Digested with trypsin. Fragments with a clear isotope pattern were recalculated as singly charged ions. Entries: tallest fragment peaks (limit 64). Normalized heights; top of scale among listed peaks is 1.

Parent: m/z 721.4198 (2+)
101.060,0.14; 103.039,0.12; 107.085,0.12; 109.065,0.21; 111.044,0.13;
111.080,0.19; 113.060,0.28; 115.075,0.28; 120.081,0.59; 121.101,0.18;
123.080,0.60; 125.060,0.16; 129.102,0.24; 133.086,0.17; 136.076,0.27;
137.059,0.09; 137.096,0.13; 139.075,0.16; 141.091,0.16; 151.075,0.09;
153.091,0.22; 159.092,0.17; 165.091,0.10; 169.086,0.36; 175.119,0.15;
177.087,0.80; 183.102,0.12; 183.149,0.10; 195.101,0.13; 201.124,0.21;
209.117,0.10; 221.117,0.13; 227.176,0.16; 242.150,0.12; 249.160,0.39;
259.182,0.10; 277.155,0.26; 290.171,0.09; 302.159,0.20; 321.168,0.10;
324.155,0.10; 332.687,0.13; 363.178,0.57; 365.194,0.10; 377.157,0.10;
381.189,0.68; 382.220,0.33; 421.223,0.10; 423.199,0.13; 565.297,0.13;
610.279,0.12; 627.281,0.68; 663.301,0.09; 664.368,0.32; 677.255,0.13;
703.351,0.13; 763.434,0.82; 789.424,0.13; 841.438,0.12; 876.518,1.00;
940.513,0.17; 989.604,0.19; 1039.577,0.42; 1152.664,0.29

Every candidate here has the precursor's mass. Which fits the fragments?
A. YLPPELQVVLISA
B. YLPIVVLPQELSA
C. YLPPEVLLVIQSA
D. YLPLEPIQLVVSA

YLPPELQVVLISA, labeled A. Totals of matched b and y ions: 7 for A, 4 for B, 2 for C and 2 for D.

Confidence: confident, 99%
What each peak is: immonium Y (136.076) | y2+ (177.087) | a2+ (249.160) | b2+ (277.155) | y3+ (290.171) | b7+ (841.438) | b8+ (940.513) | b9+ (1039.577) | b10+ (1152.664)